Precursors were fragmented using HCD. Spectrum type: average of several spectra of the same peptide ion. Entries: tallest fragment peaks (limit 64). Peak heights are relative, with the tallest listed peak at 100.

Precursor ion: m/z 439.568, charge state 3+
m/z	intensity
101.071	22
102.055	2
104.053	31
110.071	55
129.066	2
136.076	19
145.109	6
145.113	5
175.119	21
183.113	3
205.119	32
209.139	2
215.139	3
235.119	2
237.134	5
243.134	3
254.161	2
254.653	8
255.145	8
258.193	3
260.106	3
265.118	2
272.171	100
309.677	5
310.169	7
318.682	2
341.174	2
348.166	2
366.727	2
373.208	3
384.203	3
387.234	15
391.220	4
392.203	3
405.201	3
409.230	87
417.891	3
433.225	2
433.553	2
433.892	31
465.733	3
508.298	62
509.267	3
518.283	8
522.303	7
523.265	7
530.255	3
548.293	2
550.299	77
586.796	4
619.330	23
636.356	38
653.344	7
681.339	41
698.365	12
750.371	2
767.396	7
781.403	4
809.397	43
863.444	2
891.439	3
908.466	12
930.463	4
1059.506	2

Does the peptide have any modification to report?
Yes, modified as follows: an iTRAQ 4-plex tag on the N-terminus.

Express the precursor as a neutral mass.
A neutral mass of 1315.682 Da follows from (m/z − 1.00728) × 3.

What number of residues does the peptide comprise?
9 residues long.

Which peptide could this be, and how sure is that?
[iTRAQ4plex]-IEYMQVHPR
Confidence: high

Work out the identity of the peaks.
y1 +R (175.119), y2 +P (272.171), y3 +H (409.230), y3^2+ (205.119), y4 +V (508.298), y4^2+ (254.653), y5 +Q (636.356), y5^2+ (318.682), y6 +M (767.396), y6^2+ (384.203), y7 +Y (930.463), y7^2+ (465.733), y8 +E (1059.506), y8^2+ (530.255), b1 +[iTRAQ4plex]-I (258.193), b2 +E (387.234), b3 +Y (550.299), b4 +M (681.339), b5 +Q (809.397), b6 +V (908.466), b7^2+ +H (523.265), y2-H2O (254.161), y2-NH3 (255.145), y3-H2O (391.220), y3-NH3 (392.203), y5-NH3 (619.330), y5-NH3^2+ (310.169), y6-NH3 (750.371), b6-NH3 (891.439), a3 (522.303), a4 (653.344), a5 (781.403), precursor-NH3^3+ (433.892), internal VH-CO (209.139), internal HP (235.119), internal VH (237.134), internal MQ (260.106), imm. Q (101.071), imm. E (102.055), imm. M (104.053), imm. H (110.071), imm. Y (136.076), intact tag (145.109)

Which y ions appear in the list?
y1, y2, y3, y4, y5, y6, y7 and y8.

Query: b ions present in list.
b1, b2, b3, b4, b5, b6 and b7.

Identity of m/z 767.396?
You are looking at y6 at m/z 767.396, which corresponds to the last 6 residues (MQVHPR), charge 1+.